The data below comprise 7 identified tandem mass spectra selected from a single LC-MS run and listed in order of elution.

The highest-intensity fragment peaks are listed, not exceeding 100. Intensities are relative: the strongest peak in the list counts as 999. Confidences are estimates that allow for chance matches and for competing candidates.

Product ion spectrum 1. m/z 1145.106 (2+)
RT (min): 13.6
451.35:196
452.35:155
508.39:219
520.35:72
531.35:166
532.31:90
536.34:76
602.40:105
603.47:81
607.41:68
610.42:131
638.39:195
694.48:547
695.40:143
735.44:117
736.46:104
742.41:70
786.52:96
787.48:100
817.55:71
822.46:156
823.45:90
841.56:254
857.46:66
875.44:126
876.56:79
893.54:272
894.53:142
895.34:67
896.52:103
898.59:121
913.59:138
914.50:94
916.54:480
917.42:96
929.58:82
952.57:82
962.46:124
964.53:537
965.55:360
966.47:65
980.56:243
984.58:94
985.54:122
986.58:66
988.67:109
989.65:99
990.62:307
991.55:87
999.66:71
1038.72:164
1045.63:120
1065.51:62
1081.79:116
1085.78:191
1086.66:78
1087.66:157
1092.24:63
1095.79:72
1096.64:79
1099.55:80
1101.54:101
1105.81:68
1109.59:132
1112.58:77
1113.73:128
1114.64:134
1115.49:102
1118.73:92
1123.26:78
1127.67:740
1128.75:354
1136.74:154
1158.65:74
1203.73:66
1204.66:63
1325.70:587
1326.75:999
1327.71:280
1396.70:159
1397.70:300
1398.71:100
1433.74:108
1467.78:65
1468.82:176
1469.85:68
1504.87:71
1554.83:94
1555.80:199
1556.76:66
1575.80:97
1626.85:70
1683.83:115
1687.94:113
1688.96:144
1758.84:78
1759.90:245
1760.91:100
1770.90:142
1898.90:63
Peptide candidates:
1) [TMTpro]-SGASGASAAPAASAAAALAPSATR: 0.99
Modifications: a TMTpro tag on the N-terminus
Theoretical neutral mass: 2288.2045 Da
From protein: Centromere protein V (CENPV, Q7Z7K6)
Taxon: Homo sapiens
Interpreted peaks:
531.35,y5
602.40,y6 +A
786.52,y8 +AL
857.46,y9 +A
999.66,y11 +AA
1325.70,y15
1396.70,y16 +A
1467.78,y17 +A
1554.83,y18 +S
520.35,b3 +[TMTpro]-SGA
607.41,b4 +S
735.44,b6 +GA
822.46,b7 +S
893.54,b8 +A
964.53,b9 +A
1203.73,b12 +PAA
1687.94,b18
1758.84,b19 +A
875.44,b8-H2O
1114.64,b11-H2O
823.45,b7 M+1
876.56,b8-H2O M+1
894.53,b8 M+1
965.55,b9 M+1
1115.49,b11-H2O M+1
1204.66,b12 M+1
1688.96,b18 M+1

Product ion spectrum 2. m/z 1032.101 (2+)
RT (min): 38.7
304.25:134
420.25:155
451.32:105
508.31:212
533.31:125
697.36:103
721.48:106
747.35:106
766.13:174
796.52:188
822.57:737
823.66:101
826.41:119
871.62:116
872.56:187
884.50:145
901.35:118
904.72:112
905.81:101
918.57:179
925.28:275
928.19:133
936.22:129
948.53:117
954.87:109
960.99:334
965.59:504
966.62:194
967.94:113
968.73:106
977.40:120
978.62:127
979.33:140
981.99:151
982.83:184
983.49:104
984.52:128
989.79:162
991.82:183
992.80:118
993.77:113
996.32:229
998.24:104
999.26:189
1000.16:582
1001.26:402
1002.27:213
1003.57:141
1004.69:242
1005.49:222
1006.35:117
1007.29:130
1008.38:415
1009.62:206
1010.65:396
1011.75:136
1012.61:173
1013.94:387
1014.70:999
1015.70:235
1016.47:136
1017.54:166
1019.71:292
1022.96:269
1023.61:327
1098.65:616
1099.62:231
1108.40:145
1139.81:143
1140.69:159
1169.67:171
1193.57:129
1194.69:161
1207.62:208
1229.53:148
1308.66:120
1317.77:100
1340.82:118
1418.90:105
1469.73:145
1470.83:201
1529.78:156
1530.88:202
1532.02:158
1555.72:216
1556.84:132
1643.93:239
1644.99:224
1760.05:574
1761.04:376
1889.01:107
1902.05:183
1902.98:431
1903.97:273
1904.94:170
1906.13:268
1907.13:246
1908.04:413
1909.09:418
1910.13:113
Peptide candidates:
1) [TMTpro]-DIK[TMTpro]PENLLLDER: 0.99
Modifications: a TMTpro tag on the N-terminus and a TMTpro tag on K3
Theoretical neutral mass: 2062.1920 Da
From protein: Serine/threonine-protein kinase Chk1 (CHEK1, O14757)
Taxon: Homo sapiens
Interpreted peaks:
304.25,y2 +ER
872.56,y7
1098.65,y9 +PE
1530.88,y10 +K[TMTpro]
766.13,y10²⁺
1643.93,y11 +I
822.57,y11²⁺
420.25,b1 +[TMTpro]-D
533.31,b2 +I
965.59,b3 +K[TMTpro]
1418.90,b7
1760.05,b10 +LLD
1889.01,b11 +E
983.49,y8-H2O
984.52,y8-NH3
948.53,b3-NH3
1022.96,p-H2O²⁺
966.62,b3 M+1
1099.62,y9 M+1
1532.02,y10 M+1
1761.04,b10 M+1

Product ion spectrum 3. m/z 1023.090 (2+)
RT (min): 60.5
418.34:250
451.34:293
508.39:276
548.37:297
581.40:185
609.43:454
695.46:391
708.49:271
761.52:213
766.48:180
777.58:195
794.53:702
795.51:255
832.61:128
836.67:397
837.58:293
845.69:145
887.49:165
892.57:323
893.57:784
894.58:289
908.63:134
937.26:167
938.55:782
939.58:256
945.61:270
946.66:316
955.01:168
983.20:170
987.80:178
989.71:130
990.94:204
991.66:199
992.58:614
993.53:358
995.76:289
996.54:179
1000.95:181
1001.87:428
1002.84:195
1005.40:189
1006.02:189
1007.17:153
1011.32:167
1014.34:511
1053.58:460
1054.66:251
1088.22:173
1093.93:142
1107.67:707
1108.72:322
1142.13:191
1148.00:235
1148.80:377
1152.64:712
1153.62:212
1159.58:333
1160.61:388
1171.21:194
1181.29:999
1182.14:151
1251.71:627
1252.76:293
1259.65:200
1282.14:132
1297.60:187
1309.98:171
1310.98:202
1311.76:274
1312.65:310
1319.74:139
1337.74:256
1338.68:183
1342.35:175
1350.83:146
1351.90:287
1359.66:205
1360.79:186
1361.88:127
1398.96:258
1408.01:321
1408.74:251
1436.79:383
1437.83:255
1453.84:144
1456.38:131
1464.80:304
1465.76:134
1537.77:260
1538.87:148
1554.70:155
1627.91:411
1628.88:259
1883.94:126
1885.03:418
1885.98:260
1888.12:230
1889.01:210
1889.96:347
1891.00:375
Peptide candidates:
1) [TMTpro]-LYNVVVDTEVTGK[TMTpro]: 0.99
Modifications: a TMTpro tag on the N-terminus and a TMTpro tag on K13
Theoretical neutral mass: 2044.1702 Da
From protein: Structural maintenance of chromosomes protein 2 (SMC2, O95347)
Taxon: Homo sapiens
Interpreted peaks:
451.34,y1 +K[TMTpro]
508.39,y2 +G
609.43,y3 +T
708.49,y4 +V
938.55,y6 +TE
1053.58,y7 +D
1152.64,y8 +V
1251.71,y9 +V
1350.83,y10 +V
1464.80,y11 +N
1627.91,y12 +Y
418.34,b1 +[TMTpro]-L
581.40,b2 +Y
695.46,b3 +N
794.53,b4 +V
893.57,b5 +V
992.58,b6 +V
1107.67,b7 +D
1337.74,b9 +TE
1436.79,b10 +V
1537.77,b11 +T
1319.74,b9-H2O
766.48,a4
1014.34,p-H2O²⁺
795.51,b4 M+1
894.58,b5 M+1
939.58,y6 M+1
993.53,b6 M+1
1054.66,y7 M+1
1108.72,b7 M+1
1153.62,y8 M+1
1252.76,y9 M+1
1338.68,b9 M+1
1437.83,b10 M+1
1465.76,y11 M+1
1538.87,b11 M+1
1628.88,y12 M+1

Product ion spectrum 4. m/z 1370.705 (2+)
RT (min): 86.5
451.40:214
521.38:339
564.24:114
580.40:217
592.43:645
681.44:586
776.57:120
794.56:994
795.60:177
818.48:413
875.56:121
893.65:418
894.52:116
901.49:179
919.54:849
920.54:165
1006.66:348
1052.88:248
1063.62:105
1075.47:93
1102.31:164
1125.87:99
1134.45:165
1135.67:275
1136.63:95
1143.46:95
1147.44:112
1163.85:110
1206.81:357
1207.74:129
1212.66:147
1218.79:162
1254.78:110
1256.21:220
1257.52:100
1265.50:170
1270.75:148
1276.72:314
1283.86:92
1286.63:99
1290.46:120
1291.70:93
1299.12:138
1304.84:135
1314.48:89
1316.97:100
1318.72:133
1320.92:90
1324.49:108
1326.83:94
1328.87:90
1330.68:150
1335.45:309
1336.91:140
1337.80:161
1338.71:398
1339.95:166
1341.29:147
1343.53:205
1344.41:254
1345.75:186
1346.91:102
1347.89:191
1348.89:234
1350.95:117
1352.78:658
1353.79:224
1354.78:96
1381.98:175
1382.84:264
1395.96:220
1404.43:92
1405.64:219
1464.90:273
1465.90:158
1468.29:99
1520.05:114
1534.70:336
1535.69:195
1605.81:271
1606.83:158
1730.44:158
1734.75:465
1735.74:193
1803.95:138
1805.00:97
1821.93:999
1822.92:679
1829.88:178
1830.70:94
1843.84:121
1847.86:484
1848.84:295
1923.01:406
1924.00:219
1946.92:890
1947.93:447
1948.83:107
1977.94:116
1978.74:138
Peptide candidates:
1) [TMTpro]-SEAPETPMEEEAELVLTEK[TMTpro]: 0.99
Modifications: a TMTpro tag on the N-terminus and a TMTpro tag on K19
Theoretical neutral mass: 2739.4021 Da
From protein: RRP12-like protein (RRP12, Q5JTH9)
Taxon: Homo sapiens
Interpreted peaks:
451.40,y1 +K[TMTpro]
580.40,y2 +E
681.44,y3 +T
794.56,y4 +L
893.65,y5 +V
1006.66,y6 +L
1135.67,y7 +E
1206.81,y8 +A
1464.90,y10 +EE
1821.93,y13 +PME
1923.01,y14 +T
521.38,b2 +[TMTpro]-SE
592.43,b3 +A
818.48,b5 +PE
919.54,b6 +T
1276.72,b9 +PME
1405.64,b10 +E
1534.70,b11 +E
1605.81,b12 +A
1734.75,b13 +E
1847.86,b14 +L
1946.92,b15 +V
776.57,y4-H2O
875.56,y5-H2O
1803.95,y13-H2O
901.49,b6-H2O
1829.88,b14-H2O
795.60,y4 M+1
894.52,y5 M+1
920.54,b6 M+1
1136.63,y7 M+1
1207.74,y8 M+1
1465.90,y10 M+1
1535.69,b11 M+1
1606.83,b12 M+1
1735.74,b13 M+1
1822.92,y13 M+1
1830.70,b14-H2O M+1
1848.84,b14 M+1
1924.00,y14 M+1
1947.93,b15 M+1

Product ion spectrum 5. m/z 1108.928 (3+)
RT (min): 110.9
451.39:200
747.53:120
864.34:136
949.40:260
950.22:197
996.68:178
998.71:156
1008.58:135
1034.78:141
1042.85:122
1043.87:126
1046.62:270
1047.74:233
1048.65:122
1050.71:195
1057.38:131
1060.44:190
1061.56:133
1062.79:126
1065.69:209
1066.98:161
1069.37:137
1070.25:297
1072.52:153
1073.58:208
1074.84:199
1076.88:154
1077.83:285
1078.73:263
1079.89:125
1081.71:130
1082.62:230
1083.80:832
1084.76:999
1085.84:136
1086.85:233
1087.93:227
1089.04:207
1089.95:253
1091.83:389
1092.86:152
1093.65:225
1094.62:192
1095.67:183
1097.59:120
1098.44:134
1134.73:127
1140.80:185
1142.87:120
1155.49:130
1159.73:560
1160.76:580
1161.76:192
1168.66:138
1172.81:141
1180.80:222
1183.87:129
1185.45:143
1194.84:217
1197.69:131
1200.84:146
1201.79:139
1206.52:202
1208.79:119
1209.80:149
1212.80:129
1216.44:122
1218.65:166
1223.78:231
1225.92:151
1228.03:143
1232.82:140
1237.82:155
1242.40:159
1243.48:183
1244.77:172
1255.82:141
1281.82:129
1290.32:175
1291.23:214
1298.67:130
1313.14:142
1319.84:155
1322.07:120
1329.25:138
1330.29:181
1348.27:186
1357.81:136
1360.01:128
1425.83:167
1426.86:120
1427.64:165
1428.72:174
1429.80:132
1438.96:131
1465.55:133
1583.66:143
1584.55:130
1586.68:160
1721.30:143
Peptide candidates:
1) [TMTpro]-EVVDEGLIPGDGLGAAGLDSSFYGHLK[TMTpro]: 0.90
Modifications: a TMTpro tag on the N-terminus and a TMTpro tag on K27
Theoretical neutral mass: 3323.7535 Da
From protein: General transcription factor 3C polypeptide 1 (GTF3C1, Q12789)
Taxon: Homo sapiens
Interpreted peaks:
451.39,y1 +K[TMTpro]
1357.81,y9
949.40,y16²⁺
1083.80,y19²⁺ +PGD
747.53,b4
1046.62,b7 +EGL
1159.73,b8 +I
1428.72,b11 +PGD
864.34,y14²⁺ or b15²⁺
1429.80,b11 M+1

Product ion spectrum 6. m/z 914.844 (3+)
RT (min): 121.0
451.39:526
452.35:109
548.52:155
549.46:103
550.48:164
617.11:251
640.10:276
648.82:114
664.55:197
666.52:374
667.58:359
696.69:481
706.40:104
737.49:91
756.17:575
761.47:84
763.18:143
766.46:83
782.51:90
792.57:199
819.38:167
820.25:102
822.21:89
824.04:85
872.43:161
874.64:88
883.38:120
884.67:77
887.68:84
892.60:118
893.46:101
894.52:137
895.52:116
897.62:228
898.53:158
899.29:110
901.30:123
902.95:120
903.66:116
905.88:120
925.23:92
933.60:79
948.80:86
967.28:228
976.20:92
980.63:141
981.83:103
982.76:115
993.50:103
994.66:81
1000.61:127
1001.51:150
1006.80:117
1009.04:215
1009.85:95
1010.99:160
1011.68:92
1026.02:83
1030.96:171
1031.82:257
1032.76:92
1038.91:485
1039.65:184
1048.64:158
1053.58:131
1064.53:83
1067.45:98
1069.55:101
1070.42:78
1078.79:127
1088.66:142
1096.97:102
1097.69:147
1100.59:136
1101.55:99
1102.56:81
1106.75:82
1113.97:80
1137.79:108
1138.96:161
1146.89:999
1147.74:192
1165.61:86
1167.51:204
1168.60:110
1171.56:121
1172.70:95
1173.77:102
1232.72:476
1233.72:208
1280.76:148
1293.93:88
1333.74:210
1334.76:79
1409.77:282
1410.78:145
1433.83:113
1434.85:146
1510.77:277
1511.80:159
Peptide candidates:
1) [TMTpro]-FTPSPVDFTITPETLQNVK[TMTpro]: 0.99
Modifications: a TMTpro tag on the N-terminus and a TMTpro tag on K19
Theoretical neutral mass: 2741.5137 Da
From protein: Vacuolar protein sorting-associated protein 26C (VPS26C, O14972)
Taxon: Homo sapiens
Interpreted peaks:
451.39,y1 +K[TMTpro]
550.48,y2 +V
664.55,y3 +N
792.57,y4 +Q
1232.72,y8
1333.74,y9 +T
737.49,b4
933.60,b6 +PV
1048.64,b7 +D
648.82,b9²⁺ +FT
1409.77,b10 +I
1510.77,b11 +T
756.17,b11²⁺
976.20,b15²⁺
1146.89,b18²⁺ +QNV
696.69,b10-H2O²⁺
1233.72,y8 M+1
1334.76,y9 M+1
1410.78,b10 M+1
1511.80,b11 M+1

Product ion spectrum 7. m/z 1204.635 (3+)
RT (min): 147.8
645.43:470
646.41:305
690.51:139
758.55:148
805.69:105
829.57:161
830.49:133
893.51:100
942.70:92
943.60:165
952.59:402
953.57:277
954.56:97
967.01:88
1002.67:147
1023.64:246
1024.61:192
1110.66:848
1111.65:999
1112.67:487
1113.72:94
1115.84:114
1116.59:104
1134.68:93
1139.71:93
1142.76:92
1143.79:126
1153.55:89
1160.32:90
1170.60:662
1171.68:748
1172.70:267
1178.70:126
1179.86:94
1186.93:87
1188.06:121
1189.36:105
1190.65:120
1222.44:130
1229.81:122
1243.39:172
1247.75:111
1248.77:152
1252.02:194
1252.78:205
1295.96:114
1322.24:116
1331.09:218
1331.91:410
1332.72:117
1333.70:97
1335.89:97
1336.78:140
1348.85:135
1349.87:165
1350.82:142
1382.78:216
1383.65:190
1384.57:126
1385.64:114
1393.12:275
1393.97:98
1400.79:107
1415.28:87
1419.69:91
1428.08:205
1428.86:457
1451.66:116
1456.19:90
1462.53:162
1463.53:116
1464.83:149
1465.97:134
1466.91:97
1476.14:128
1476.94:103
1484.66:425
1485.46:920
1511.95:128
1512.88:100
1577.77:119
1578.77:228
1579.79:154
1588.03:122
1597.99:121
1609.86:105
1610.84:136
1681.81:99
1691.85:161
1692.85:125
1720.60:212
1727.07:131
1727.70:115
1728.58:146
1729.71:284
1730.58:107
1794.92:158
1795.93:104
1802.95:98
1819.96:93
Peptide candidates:
1) [TMTpro]-GAGTVFDAFPDQVAIQLNDTHPALAIPELMR: 0.99
Modifications: a TMTpro tag on the N-terminus
Theoretical neutral mass: 3610.8778 Da
From protein: Glycogen phosphorylase, liver form (PYGL, P06737)
Taxon: Homo sapiens
Interpreted peaks:
645.43,y5
758.55,y6 +I
829.57,y7 +A
942.70,y8 +L
1110.66,y10 +PA
1247.75,y11 +H
1348.85,y12 +T
1577.77,y14 +ND
1115.84,y20²⁺
690.51,b5
952.59,b7 +FD
1023.64,b8 +A
1170.60,b9 +F
1382.78,b11 +PD
1609.86,b13 +QV
1335.89,b23²⁺
1428.08,b25²⁺ +LA
1484.66,b26²⁺ +I
953.57,b7 M+1
1024.61,b8 M+1
1383.65,b11 M+1

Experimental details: Sample origin: Homo sapiens. Trypsin digestion with RapiGest, TMTpro 16plex labelling, C18 SPE, Accucore150 column 180 min gradient, Orbitrap Fusion Lumos, MS3 TMT with real-time search. Experimental condition: strain: HEK293T; material: cultured cells; extract: AHA-labelled newly synthesized proteins, streptavidin enrichment. Enzymatic digestion was performed using trypsin. Acquired on Orbitrap Fusion Lumos with CID. Low-resolution MS/MS; allow 0.5 m/z on fragment masses.